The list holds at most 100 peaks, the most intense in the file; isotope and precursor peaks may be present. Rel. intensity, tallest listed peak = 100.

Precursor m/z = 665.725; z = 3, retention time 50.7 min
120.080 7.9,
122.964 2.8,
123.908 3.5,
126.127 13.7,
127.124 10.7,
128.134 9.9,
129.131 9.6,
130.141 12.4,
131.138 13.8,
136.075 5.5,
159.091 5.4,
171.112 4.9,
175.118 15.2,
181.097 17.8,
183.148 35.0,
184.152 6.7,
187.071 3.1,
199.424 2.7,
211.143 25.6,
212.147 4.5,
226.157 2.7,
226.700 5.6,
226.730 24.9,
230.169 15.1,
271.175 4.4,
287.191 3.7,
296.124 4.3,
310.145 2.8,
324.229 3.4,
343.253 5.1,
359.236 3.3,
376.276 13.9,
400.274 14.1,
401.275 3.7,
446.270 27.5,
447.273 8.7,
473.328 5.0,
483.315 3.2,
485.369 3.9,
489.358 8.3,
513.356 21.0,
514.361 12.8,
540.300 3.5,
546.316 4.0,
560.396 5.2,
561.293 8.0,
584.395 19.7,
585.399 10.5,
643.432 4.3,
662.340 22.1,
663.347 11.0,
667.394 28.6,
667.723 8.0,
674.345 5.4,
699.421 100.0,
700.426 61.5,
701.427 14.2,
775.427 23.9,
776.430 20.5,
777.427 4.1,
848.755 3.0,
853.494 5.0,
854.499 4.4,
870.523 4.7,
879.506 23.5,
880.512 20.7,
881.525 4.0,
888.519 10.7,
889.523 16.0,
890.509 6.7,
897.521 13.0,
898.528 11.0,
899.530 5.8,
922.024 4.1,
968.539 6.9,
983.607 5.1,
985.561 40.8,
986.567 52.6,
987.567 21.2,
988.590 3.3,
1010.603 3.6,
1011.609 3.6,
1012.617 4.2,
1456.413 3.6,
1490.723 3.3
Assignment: (+229.16)-GLLADPTLPLLTDSALR
Confidence in the match: 99%
Could also be: nothing close
Modifications: a TMT 6/10/11-plex tag on the N-terminus | Backbone bonds with an ion: 14 of 16 | Observed mass: 1994.153 Da | Order taken from the database: P6-T7, A15-L16
Annotation:
699.421	b5
700.426	b5+i
985.561	y9
183.148	LP-CO internal
446.270	y4
211.143	LP internal
775.427	y7
879.506	b7-H2O
662.340	y6
513.356	b3
880.512	b7-H2O+i
776.430	y7+i
584.395	b4
175.118	y1
230.169	intact tag
701.427	b5+2i
400.274	b2
131.138	reporter ion
126.127	reporter ion
897.521	b7
514.361	b3+i
130.141	reporter ion
663.347	y6+i
898.528	b7+i
127.124	reporter ion
888.519	y8
585.399	b4+i
128.134	reporter ion
129.131	reporter ion
447.273	y4+i
561.293	y5
968.539	y9-NH3
184.152	LP-CO internal+i
899.530	b7+2i
212.147	LP internal+i
271.175	y2-NH3
1012.617	b8+2i
777.427	y7+2i
881.525	b7-H2O+2i
401.275	b2+i
287.191	b1
1010.603	b8
1011.609	b8+i
540.300	PLLTD internal
324.229	LPL internal
359.236	y3
187.071	AD internal

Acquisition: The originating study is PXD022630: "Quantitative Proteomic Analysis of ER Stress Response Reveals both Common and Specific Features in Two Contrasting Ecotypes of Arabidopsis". Taxon: Arabidopsis thaliana. Experimental condition: material: whole seedlings. Protease: trypsin. The peptide ions were fragmented by HCD; the mass spectrometer was Q Exactive.